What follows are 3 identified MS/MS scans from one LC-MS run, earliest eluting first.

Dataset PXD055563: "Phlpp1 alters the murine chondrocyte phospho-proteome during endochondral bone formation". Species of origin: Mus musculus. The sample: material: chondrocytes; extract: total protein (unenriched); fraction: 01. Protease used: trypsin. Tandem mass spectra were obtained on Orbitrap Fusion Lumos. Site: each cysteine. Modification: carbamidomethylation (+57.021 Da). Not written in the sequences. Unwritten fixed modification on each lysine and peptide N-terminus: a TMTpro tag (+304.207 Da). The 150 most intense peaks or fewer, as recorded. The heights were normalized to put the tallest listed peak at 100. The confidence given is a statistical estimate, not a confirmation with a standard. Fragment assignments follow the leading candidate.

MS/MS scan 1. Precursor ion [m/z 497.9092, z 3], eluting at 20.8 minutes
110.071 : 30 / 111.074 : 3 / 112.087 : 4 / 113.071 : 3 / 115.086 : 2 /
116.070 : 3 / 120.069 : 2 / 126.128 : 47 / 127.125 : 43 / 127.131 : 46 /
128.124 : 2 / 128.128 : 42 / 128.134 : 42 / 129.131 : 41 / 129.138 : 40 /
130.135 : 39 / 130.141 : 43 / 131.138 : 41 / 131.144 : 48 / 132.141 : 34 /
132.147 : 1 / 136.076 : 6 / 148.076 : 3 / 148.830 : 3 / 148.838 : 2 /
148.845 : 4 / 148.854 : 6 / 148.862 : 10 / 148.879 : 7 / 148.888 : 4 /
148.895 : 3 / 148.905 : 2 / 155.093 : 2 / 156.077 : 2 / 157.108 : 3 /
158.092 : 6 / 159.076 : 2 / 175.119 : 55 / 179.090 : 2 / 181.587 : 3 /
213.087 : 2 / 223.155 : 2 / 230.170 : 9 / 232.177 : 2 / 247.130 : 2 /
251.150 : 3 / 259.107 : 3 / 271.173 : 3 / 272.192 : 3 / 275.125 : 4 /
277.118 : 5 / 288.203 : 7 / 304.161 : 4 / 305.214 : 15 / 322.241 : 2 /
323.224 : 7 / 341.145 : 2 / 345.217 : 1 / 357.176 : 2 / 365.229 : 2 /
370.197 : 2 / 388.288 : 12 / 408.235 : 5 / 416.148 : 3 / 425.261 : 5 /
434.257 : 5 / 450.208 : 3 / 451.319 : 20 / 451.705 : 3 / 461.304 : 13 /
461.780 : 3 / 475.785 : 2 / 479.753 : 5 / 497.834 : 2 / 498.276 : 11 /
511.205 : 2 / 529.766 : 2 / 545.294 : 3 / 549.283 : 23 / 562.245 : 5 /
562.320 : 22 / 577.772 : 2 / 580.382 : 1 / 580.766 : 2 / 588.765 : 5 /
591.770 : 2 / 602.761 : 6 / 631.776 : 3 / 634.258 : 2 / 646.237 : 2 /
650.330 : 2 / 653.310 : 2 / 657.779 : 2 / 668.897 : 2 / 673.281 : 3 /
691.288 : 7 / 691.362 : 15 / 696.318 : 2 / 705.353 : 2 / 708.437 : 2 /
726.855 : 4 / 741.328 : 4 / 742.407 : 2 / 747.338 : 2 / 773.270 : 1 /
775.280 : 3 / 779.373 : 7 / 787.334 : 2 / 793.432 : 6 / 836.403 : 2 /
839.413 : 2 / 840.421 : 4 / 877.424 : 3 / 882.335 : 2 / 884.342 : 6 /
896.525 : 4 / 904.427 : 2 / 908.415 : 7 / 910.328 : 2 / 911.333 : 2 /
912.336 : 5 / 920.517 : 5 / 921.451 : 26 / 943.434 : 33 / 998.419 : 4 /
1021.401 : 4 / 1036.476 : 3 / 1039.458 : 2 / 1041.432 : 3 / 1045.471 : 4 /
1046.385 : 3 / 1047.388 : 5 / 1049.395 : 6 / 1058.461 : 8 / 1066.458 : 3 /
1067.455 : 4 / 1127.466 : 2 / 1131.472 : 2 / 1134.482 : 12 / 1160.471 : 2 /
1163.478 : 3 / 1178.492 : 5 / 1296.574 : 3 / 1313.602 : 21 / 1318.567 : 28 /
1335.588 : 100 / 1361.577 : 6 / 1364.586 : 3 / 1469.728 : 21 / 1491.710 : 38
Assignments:
110.071 Imm-H
111.074 Imm-H iso1
112.087 Imm-R-17
126.128 tag reporter
127.125 tag reporter
127.131 tag reporter
128.124 tag reporter
128.128 tag reporter
128.134 tag reporter
129.131 tag reporter
129.138 tag reporter
130.135 tag reporter
130.141 tag reporter
131.138 tag reporter
131.144 tag reporter
132.141 tag reporter
132.147 tag reporter
157.108 y1-18
158.092 y1-17
175.119 y1
271.173 y2-17
288.203 y2
305.214 intact tag
357.176 y5(2+)
408.235 y3-17
425.261 y3
434.257 b1
545.294 y4-17
549.283 b2
562.320 y4
602.761 b7(2+)
650.330 b3
696.318 y5-17
779.373 b4
943.434 y7
1039.458 a6
1041.432 y8-17
1058.461 y8
1067.455 b6
1491.710 p
Proposed sequence: EDTEEHHLR, carrying a sodium ion in place of a proton (+21.982 Da) at an undetermined site (90%)

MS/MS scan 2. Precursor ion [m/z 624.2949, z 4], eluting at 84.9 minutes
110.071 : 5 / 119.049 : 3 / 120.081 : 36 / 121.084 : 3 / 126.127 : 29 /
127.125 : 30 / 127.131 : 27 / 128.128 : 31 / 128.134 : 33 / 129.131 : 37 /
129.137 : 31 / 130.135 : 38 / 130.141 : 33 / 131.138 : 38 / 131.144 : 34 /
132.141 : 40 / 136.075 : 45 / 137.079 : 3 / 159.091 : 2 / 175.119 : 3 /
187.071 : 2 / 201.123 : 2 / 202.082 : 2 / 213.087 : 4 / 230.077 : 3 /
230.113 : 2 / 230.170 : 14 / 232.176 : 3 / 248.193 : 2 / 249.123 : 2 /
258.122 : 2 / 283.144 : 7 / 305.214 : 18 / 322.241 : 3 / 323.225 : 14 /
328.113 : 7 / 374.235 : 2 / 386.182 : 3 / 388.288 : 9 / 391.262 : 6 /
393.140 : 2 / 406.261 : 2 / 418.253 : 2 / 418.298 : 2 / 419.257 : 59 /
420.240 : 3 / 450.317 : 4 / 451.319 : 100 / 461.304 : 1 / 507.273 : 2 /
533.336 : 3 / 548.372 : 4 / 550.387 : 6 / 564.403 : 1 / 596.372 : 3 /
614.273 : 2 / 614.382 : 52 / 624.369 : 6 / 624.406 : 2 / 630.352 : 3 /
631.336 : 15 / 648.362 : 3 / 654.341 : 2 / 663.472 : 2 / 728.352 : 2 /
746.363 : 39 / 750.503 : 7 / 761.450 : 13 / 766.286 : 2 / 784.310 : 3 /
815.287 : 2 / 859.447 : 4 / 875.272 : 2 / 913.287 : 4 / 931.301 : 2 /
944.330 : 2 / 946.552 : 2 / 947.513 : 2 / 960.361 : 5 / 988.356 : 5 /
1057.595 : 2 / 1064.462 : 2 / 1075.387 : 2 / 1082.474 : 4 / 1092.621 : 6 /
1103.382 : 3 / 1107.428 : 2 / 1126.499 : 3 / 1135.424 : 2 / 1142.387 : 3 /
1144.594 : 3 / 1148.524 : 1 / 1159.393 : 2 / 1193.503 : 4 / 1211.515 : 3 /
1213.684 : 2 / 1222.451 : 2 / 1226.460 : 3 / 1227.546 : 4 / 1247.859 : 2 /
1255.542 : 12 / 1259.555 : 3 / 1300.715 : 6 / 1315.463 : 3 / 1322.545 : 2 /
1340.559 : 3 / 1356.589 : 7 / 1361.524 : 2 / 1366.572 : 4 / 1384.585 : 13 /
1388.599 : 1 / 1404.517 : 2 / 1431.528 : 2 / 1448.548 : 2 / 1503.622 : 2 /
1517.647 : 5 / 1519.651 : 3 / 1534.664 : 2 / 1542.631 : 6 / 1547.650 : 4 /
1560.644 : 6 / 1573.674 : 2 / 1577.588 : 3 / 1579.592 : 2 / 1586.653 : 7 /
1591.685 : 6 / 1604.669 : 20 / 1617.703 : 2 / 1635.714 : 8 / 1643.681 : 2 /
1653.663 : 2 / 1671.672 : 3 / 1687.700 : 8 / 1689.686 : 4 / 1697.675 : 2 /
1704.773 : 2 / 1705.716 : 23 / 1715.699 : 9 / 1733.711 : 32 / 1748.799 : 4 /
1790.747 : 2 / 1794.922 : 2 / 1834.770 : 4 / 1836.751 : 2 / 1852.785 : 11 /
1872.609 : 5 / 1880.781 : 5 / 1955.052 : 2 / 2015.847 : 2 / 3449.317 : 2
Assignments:
120.081 Imm-F
121.084 Imm-F iso1
126.127 tag reporter
127.125 tag reporter
127.131 tag reporter
128.128 tag reporter
128.134 tag reporter
129.131 tag reporter
129.137 tag reporter
130.135 tag reporter
130.141 tag reporter
131.138 tag reporter
131.144 tag reporter
132.141 tag reporter
136.075 Imm-Y
137.079 Imm-Y iso1
187.071 GE internal
213.087 PD internal
230.113 TQ internal
305.214 intact tag
328.113 PDD internal
391.262 a1
419.257 b1
451.319 y1
596.372 y2-18
614.382 y2
631.336 b3
728.352 b4-18
746.363 b4
761.450 y3
859.447 b5
947.513 y5
1227.546 a8
1255.542 b8
1356.589 a9
1366.572 b9-18
1384.585 b9
1388.599 y8-18
1517.647 y9-17
1519.651 a10
1534.664 y9
1547.650 b10
1586.653 b11-18
1604.669 b11
1617.703 y10-18
1635.714 y10
1705.716 a12
1715.699 b12-18
1733.711 b12
1748.799 y11
1852.785 a13
1880.781 b13
Proposed sequence: NPDDITQEEYGEFYK, carrying a calcium ion in place of two protons (+37.947 Da) at an undetermined site (90%)
Protein match: Heat shock protein HSP 90-beta (Hsp90ab1, P11499)

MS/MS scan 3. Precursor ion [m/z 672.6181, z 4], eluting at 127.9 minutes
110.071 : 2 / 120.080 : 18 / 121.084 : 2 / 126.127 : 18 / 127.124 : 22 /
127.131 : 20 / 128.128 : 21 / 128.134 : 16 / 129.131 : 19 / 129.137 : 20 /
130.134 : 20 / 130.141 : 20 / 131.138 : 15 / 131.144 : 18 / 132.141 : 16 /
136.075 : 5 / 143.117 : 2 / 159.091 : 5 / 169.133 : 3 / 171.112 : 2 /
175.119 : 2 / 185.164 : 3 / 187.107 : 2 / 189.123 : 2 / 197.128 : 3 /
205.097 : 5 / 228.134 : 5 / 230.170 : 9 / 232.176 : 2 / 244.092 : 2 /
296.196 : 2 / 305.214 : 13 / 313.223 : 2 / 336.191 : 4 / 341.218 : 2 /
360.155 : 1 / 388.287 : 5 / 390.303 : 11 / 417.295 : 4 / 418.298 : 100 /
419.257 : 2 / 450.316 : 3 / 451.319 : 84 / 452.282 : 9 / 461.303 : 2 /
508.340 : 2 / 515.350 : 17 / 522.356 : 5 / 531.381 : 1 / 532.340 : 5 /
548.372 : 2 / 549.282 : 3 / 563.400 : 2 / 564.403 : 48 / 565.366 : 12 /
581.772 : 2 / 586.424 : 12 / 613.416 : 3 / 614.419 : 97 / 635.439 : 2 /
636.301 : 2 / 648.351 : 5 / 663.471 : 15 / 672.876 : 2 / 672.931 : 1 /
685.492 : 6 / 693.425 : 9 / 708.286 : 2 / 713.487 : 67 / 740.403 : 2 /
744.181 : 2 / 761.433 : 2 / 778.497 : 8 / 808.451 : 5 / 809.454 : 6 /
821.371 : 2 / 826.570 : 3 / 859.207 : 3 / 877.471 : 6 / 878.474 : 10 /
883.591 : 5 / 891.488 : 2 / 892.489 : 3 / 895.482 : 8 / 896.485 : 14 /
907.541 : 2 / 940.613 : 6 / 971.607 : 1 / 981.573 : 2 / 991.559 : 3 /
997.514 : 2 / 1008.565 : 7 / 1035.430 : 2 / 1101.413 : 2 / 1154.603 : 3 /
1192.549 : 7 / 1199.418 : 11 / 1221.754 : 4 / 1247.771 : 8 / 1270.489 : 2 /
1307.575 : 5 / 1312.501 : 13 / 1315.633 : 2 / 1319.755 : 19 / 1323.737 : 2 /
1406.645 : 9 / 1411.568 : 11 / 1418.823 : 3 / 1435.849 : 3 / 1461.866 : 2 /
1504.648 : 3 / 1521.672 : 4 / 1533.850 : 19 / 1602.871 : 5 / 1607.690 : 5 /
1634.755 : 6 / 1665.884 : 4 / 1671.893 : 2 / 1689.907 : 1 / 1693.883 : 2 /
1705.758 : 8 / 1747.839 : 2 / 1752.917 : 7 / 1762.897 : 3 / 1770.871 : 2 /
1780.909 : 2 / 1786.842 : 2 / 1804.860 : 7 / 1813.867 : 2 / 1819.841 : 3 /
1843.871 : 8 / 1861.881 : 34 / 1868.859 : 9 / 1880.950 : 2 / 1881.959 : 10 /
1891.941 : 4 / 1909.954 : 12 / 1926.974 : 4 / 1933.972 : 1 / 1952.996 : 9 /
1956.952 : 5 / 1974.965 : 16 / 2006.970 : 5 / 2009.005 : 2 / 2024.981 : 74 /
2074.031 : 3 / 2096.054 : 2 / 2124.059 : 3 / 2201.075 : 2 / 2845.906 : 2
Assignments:
126.127 tag reporter
127.124 tag reporter
127.131 tag reporter
128.128 tag reporter
128.134 tag reporter
129.131 tag reporter
129.137 tag reporter
130.134 tag reporter
130.141 tag reporter
131.138 tag reporter
131.144 tag reporter
132.141 tag reporter
143.117 IG-28 internal
169.133 PV-28 internal
171.112 IG internal
197.128 PV internal
228.134 IGG internal
296.196 PVV internal
305.214 intact tag
341.218 IGGL internal
390.303 a1
418.298 b1
451.319 y1
515.350 b2
564.403 y2
586.424 a3
614.419 b3
663.471 y3
685.492 a4
713.487 b4
778.497 y4
826.570 b5
883.591 b6
896.485 p(3+)
907.541 y5
940.613 b7
1154.603 y7
1319.755 b10
1418.823 b11
1504.648 y10-17
1521.672 y10
1533.850 b12
1634.755 y11
1665.884 a13
1693.883 b13
1747.839 y12
1752.917 a14
1762.897 b14-18
1780.909 b14
1786.842 y13-18
1804.860 y13
1843.871 y14-18
1861.881 y14
1881.959 a15
1891.941 b15-18
1909.954 b15
1956.952 y15-18
1974.965 y15
2006.970 b16-18
2024.981 b16
2074.031 y16
2096.054 a17
2124.059 b17
Proposed sequence: LPVVIGGLLDVDCSEDVIK, carrying a calcium ion in place of two protons (+37.947 Da) at an undetermined site (90%)